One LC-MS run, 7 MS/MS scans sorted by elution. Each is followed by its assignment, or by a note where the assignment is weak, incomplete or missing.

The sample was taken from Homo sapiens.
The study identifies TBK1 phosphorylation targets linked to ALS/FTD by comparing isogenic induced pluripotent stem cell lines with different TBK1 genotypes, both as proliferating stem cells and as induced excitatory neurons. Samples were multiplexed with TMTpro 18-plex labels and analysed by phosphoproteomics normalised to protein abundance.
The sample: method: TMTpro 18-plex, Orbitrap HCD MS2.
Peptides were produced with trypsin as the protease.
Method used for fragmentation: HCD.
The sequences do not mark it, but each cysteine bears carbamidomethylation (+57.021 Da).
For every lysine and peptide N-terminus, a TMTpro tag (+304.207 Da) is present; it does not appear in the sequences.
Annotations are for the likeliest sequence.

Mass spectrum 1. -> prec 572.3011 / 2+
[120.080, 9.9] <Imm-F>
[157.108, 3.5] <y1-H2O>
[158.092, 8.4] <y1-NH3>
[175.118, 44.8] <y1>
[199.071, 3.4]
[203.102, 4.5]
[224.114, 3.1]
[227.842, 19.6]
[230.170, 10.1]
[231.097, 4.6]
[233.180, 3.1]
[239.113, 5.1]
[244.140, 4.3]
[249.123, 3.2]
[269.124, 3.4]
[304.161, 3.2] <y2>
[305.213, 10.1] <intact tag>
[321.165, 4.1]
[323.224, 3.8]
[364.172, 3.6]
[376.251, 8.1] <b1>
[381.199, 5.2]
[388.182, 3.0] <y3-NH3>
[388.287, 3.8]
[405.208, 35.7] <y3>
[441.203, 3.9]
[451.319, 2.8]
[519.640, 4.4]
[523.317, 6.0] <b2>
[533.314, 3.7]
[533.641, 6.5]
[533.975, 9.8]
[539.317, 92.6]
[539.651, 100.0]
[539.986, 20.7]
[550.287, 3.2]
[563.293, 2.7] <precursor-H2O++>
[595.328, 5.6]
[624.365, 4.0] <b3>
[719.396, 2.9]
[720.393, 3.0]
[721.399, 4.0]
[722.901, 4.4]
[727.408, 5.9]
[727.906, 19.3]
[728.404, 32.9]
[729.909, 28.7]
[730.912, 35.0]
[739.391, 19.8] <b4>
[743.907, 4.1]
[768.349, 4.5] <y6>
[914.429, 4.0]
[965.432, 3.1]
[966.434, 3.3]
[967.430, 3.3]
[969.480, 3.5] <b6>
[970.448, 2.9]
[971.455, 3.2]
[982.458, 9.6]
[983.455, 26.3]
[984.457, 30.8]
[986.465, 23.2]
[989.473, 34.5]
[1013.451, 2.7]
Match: AFTDTER - 0.99
Intensity explained: 21%

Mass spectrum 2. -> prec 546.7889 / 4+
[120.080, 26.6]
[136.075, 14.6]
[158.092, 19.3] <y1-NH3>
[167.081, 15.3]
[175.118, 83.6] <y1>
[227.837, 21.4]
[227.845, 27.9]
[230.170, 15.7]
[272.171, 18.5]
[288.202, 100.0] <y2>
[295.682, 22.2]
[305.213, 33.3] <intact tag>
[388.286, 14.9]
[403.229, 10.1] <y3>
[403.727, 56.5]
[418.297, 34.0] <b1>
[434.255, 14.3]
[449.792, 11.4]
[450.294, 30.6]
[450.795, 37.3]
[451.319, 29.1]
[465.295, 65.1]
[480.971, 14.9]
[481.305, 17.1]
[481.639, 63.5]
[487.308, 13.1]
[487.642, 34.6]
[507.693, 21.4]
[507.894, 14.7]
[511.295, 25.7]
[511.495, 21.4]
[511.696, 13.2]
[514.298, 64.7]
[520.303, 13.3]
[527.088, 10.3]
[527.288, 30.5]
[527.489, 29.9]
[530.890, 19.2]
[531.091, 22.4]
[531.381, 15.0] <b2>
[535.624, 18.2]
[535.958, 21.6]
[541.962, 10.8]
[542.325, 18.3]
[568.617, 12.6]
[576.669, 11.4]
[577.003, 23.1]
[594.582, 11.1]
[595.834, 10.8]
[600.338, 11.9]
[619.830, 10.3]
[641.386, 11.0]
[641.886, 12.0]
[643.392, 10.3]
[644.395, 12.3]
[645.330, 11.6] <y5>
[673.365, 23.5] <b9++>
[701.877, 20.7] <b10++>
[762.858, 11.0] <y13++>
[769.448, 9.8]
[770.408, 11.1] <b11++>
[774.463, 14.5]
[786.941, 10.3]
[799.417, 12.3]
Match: LLETTDRPDGHQNN(deam)LR - 0.98
Intensity explained: 25%
Organism: Homo sapiens

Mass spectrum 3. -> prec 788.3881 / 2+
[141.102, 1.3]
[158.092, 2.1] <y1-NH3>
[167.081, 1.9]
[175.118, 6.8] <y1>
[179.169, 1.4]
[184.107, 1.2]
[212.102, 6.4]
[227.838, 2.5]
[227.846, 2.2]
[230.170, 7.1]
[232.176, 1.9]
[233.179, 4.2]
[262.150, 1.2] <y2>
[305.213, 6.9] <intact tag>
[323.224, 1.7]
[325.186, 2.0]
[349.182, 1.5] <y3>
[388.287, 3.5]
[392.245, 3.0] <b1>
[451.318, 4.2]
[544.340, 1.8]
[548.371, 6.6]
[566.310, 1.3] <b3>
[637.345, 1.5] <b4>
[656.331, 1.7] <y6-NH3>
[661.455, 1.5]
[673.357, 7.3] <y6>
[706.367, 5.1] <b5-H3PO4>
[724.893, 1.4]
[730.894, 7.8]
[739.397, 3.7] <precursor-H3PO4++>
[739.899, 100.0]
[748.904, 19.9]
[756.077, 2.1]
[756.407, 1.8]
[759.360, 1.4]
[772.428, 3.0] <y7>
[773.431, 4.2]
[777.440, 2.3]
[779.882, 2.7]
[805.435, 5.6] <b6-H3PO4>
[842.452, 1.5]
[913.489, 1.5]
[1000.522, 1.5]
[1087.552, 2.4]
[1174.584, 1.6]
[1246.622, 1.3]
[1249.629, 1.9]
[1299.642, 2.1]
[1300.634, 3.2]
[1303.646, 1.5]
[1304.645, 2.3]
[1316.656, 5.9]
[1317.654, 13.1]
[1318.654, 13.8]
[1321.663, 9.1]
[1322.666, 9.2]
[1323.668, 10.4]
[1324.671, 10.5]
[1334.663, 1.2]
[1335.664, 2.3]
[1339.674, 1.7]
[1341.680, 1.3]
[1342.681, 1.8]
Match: SSSAS(ph)VPNLSSR - 0.90
Intensity explained: 15%
Organism: Homo sapiens

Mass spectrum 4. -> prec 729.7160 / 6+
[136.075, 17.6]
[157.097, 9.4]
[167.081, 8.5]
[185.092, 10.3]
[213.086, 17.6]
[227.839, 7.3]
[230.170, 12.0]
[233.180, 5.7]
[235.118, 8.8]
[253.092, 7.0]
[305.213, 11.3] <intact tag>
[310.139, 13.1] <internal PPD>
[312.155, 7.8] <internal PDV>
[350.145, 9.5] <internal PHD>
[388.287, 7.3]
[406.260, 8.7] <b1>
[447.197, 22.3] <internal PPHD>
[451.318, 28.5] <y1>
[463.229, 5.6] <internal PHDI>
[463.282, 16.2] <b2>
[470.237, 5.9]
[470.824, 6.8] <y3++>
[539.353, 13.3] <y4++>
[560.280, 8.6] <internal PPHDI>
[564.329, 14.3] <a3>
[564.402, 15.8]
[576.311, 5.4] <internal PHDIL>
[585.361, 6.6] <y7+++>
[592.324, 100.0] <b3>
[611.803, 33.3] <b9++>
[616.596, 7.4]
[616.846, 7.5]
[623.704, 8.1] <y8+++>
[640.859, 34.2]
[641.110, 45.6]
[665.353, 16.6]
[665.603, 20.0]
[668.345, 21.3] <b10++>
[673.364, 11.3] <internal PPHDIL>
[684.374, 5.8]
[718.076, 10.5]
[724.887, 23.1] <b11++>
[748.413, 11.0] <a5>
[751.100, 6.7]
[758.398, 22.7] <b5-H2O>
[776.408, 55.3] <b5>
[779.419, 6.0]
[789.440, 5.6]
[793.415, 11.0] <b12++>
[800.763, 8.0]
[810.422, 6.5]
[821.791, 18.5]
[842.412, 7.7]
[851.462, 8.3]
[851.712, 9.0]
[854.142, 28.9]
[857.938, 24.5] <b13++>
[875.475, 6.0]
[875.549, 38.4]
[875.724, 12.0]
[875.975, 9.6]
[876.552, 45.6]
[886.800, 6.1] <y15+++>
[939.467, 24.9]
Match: TGEPSPPHDILHEPPDVVS(ph)DDEKDHGKK at M+1 - 0.99
Intensity explained: 49%
Organism: Homo sapiens

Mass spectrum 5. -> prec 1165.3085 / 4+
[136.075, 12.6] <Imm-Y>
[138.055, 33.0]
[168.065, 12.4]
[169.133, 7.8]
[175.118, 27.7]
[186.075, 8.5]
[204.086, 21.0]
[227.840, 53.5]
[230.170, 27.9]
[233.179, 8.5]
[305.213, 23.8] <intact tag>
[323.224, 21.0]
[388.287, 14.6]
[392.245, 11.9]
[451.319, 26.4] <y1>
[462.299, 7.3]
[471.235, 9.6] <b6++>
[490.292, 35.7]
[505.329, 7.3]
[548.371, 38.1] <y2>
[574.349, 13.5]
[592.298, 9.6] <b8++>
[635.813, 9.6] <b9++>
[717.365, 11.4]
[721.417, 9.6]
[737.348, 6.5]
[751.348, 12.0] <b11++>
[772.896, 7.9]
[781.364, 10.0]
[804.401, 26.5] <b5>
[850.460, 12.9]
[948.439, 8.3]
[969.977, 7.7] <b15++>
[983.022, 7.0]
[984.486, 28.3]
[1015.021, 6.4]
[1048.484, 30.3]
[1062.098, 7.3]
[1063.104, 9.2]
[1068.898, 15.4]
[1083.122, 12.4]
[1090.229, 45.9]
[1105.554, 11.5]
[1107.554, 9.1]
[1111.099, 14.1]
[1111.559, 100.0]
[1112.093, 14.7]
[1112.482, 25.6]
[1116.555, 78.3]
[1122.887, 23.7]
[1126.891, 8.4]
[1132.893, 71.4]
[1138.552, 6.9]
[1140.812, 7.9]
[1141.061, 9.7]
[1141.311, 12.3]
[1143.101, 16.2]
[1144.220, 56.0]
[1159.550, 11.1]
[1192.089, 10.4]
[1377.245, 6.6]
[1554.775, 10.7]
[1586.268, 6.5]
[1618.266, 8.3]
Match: EGPTDHLESACPLNLPLQNNHTAADM(ox)YLS(ph)PVRS(ph)PK at M+1 - 0.25 / EGPTDHLESACPLNLPLQNNHTAADM(ox)Y(ph)LSPVRS(ph)PK at M+1 - 0.15 / EGPTDHLESACPLNLPLQNNHT(ph)AADM(ox)YLSPVRS(ph)PK at M+1 - 0.10

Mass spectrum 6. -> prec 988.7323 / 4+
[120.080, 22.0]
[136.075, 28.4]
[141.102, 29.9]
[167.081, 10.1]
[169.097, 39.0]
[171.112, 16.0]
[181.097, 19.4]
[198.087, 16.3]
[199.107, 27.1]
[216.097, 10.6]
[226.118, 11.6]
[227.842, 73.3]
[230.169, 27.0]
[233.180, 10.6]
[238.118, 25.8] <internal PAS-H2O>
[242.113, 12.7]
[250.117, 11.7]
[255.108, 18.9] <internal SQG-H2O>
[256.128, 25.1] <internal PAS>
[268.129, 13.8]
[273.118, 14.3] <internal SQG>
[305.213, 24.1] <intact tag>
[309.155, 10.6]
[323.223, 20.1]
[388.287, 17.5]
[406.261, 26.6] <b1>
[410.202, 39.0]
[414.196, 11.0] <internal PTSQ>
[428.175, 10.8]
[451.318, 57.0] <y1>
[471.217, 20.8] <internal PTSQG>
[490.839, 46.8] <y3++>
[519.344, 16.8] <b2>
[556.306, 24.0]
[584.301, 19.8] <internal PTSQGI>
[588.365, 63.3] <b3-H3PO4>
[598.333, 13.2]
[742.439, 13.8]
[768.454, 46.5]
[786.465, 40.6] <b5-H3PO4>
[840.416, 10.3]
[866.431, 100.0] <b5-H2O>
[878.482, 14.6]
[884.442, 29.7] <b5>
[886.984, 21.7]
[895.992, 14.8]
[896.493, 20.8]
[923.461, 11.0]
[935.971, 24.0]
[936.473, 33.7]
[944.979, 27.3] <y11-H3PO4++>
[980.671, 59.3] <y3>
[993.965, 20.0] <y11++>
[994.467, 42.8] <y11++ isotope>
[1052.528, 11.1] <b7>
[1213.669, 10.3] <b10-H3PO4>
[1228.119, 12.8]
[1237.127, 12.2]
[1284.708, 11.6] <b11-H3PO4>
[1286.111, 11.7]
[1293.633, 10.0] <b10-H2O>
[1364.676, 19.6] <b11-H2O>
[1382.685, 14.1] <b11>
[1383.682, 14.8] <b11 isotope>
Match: TLS(ph)PTPASATAPTSQGIPT(ph)S(ph)DEESTPKK - 0.85
Intensity explained: 51%
Organism: Homo sapiens

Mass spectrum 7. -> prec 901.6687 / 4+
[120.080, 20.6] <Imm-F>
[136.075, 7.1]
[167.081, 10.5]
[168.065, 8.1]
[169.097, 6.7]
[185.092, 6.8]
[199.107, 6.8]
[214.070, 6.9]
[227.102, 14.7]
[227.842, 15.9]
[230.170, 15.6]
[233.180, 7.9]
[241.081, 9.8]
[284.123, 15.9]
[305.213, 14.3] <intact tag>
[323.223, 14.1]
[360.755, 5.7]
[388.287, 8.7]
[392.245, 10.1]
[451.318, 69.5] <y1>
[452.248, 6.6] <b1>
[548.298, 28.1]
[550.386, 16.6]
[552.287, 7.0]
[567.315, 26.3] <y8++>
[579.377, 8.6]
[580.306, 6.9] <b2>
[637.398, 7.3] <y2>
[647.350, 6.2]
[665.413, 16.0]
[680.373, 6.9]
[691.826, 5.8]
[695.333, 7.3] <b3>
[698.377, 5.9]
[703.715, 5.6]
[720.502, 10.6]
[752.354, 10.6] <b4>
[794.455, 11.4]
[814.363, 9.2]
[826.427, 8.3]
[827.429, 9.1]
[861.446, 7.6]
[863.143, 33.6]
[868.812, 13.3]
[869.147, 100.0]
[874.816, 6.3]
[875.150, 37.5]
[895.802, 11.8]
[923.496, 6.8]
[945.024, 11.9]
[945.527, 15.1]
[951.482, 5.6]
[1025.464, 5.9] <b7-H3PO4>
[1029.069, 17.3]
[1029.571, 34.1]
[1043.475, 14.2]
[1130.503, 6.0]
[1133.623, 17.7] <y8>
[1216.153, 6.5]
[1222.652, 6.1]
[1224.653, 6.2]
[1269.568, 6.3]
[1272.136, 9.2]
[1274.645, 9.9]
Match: M(ox)QN(deam)GFGS(ph)PEPSLPGTPHS(ph)PAPPSGGTWK - 0.70